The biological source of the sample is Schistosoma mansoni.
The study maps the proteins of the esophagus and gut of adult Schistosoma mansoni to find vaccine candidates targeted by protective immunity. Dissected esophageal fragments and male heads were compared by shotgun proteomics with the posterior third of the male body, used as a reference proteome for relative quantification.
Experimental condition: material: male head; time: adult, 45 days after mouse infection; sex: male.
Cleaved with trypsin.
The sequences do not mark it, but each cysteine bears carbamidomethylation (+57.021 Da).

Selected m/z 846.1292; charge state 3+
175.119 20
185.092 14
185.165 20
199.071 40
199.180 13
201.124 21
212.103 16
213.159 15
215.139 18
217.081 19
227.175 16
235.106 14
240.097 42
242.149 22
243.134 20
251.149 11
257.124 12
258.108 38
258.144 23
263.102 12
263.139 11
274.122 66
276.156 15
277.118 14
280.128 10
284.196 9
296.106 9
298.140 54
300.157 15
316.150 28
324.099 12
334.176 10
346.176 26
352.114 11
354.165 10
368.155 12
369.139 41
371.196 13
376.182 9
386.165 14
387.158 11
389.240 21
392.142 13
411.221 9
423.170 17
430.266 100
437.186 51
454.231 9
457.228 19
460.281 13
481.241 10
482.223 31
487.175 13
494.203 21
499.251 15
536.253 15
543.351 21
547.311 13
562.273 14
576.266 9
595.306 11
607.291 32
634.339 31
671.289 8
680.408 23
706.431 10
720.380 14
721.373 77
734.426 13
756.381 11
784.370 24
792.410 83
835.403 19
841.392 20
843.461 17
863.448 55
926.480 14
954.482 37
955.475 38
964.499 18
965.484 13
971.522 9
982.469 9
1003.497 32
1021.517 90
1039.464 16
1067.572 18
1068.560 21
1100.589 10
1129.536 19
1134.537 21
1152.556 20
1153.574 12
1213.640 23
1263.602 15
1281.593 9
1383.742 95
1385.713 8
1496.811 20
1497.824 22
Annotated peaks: 430.266 (y4+), 1383.742 (y12+), 298.140 (b3-H2O+), 199.071 (b2-H2O+), 316.150 (b3+), 680.408 (y6+), 1213.640 (y10+), 1497.824 (y13+ iso1), 543.351 (y5+), 1496.811 (y13+), 217.081 (b2+), 843.461 (y7+), 499.251 (int. IQQE), 386.165 (int. QQE), 368.155 (int. QQE-H2O), 971.522 (y8+), 284.196 (int. LLG), 411.221 (b4-H2O+)
What it could be:
  ESVIQQELLLGLNQQYHLPSVK	fairly high, 90%
Modifications: none; Chemical formula: C114H186N30O35; Mass error: -1.5 ppm; Matched intensity: 24%; Bond coverage: 10 of 21; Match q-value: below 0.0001; Source protein: Putative methionyl-tRNA synthetase (G4V705); Species: Schistosoma mansoni; Order not shown by the fragments: E1-S2, I4-L9, G11-L12, N13-Q14, P19-K22